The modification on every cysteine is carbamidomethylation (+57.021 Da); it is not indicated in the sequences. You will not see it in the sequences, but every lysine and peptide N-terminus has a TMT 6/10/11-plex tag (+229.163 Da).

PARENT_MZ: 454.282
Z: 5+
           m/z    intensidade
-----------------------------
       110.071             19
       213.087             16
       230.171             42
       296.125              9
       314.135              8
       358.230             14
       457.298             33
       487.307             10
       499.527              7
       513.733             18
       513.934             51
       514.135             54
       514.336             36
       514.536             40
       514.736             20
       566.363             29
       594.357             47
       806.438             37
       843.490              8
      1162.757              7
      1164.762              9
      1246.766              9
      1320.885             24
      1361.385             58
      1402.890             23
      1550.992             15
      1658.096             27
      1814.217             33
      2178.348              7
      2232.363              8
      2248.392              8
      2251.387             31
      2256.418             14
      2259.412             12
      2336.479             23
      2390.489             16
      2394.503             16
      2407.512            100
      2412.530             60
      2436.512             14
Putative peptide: SVAETPVHKQISKR
Match confidence: weak
Neutral mass: 2266.374 Da
Assigned peaks: y(9) (1550.99) | y(11)+++ (594.36) | b(3) (487.31) | imm H (110.07) | intact tag (230.17)

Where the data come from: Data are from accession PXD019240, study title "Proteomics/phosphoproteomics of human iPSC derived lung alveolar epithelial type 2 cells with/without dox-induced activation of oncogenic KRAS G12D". The sample was obtained from Homo sapiens. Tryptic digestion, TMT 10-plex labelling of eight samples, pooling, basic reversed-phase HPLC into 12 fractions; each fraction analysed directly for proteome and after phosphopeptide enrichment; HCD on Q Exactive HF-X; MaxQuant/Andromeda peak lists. The sample: strain: iPSC line with NKX2-1 GFP and SFTPC tdTomato reporters; material: iPSC-derived alveolar epithelial type 2 cells; genotype: doxycycline-inducible KRAS G12D in AAVS1; extract: whole proteome; tmt mix: doxycycline vs vehicle. Protein digestion was performed with trypsin. Instrument of acquisition: Q Exactive HF-X. Fragment peaks have been charge-reduced to 1+ wherever their charge could be determined.